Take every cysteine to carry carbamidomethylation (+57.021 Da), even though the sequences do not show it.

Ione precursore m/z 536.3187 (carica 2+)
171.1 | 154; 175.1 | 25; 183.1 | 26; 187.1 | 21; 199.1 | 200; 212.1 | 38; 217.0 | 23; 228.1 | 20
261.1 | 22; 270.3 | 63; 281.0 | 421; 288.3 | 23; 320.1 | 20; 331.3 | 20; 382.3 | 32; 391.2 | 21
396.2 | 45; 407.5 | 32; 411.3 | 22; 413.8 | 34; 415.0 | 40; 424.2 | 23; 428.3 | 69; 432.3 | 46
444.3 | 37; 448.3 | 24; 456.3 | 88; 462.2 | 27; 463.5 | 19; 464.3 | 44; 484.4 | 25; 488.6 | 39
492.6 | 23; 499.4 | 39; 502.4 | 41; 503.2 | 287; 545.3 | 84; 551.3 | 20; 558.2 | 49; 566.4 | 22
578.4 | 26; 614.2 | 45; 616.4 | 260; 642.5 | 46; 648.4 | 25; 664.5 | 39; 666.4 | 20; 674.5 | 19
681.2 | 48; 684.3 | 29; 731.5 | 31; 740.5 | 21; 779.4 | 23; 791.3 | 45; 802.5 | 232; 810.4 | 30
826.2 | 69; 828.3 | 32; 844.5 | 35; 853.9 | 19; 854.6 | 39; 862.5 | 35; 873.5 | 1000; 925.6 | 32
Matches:
1. VVAWADVLAK (0.99)
Monoisotopic mass: 1070.6124 Da; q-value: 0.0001; Measured neutral mass: 1070.623 Da
Assigned peaks: 171.1: a2, 199.1: b2, 270.3: b3, 331.3: y3, 456.3: b4, 499.4: a5, 545.3: y5, 616.4: y6, 642.5: b6, 802.5: y7, 854.6: b8, 873.5: y8, 925.6: b9

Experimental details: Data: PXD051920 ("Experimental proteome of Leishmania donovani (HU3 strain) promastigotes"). In terms of species, the sample is from Leishmania donovani. The sample: strain: HU3; material: promastigote cells; time: mid-logarithmic growth phase; medium: RPMI with 10% fetal bovine serum and hemin. The digesting enzyme was trypsin. The mass spectrometer used for acquisition was LTQ Orbitrap Velos. Fragment masses are of low resolution, good to about 0.5 m/z.